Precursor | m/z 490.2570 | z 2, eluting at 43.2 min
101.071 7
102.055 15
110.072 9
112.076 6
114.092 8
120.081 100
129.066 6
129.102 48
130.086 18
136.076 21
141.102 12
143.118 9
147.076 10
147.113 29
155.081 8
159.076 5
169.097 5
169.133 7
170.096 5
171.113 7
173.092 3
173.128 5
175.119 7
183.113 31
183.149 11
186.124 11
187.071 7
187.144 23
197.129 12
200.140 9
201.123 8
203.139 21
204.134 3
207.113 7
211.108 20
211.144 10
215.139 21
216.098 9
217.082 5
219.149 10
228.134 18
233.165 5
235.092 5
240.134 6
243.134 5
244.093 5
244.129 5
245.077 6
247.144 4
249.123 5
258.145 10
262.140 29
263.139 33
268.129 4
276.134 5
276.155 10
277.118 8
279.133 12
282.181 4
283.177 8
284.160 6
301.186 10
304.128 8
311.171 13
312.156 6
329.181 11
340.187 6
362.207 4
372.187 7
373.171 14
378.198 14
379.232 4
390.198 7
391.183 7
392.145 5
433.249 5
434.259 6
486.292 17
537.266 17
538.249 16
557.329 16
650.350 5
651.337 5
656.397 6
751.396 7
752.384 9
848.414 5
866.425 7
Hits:
1) LNTLFQ(deam)DK, 0.80
Fragment ions: 147.11 -> y1 | 262.14 -> y2 | 391.18 -> y3 | 538.25 -> y4 | 651.34 -> y5 | 752.38 -> y6 | 866.43 -> y7 | 228.13 -> b2 | 329.18 -> b3 | 129.10 -> y1-H2O | 130.09 -> y1-NH3 | 244.13 -> y2-H2O | 373.17 -> y3-H2O | 848.41 -> y7-H2O | 211.11 -> b2-NH3 | 311.17 -> b3-H2O | 312.16 -> b3-NH3 | 200.14 -> a2 | 301.19 -> a3 | 362.21 -> internal-TLF | 392.15 -> internal-FQ(deam)D | 120.08 -> immonium F

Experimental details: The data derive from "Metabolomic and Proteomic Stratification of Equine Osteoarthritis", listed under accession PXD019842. Taxonomy: Equus caballus. The sample: material: synovial fluid; extract: ProteoMiner depleted. Proteolysis was carried out with trypsin. Spectra were acquired on Q Exactive.